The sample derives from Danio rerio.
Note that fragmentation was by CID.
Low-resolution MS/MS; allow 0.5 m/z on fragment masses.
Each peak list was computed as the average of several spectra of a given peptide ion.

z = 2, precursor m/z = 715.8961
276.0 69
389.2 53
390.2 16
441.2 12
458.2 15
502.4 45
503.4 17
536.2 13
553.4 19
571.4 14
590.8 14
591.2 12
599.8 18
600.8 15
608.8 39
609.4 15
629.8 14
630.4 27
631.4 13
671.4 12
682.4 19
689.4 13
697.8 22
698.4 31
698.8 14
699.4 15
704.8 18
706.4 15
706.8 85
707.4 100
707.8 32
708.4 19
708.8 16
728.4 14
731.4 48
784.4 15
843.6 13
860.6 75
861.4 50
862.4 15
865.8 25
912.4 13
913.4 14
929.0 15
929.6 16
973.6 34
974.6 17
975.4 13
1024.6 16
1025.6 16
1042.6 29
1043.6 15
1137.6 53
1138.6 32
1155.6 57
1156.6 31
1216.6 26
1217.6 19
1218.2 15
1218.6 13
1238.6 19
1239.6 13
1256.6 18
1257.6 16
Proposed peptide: TINEIETQILTR, 99%
PTMs: none
Elemental formula: C61H107N17O22
Intensity explained: 62%
Fragment matches:
276.0 69 y2
389.2 53 y3
390.2 16 y3 isotope
441.2 12 b4-NH3
458.2 15 b4
502.4 45 y4
503.4 17 y4 isotope
536.2 13 ?
553.4 19 ?
571.4 14 b5
590.8 14 ?
591.2 12 ?
599.8 18 ?
600.8 15 ?
608.8 39 y10++
609.4 15 ?
629.8 14 ?
630.4 27 y5
631.4 13 y5 isotope
671.4 12 ?
682.4 19 b6-H2O
689.4 13 ?
697.8 22 ?
698.4 31 ?
698.8 14 ?
699.4 15 ?
704.8 18 ?
706.4 15 ?
706.8 85 precursor-H2O++
707.4 100 ?
707.8 32 ?
708.4 19 ?
708.8 16 ?
728.4 14 ?
731.4 48 y6
784.4 15 b7-NH3
843.6 13 ?
860.6 75 y7
861.4 50 y7 isotope
862.4 15 ?
865.8 25 ?
912.4 13 b8-NH3
913.4 14 ?
929.0 15 ?
929.6 16 ?
973.6 34 y8
974.6 17 y8 isotope
975.4 13 ?
1024.6 16 b9-H2O
1025.6 16 ?
1042.6 29 b9
1043.6 15 b9 isotope
1137.6 53 b10-H2O
1138.6 32 b10-H2O isotope
1155.6 57 b10
1156.6 31 b10 isotope
1216.6 26 y10
1217.6 19 y10 isotope
1218.2 15 ?
1218.6 13 ?
1238.6 19 b11-H2O
1239.6 13 ?
1256.6 18 b11
1257.6 16 b11 isotope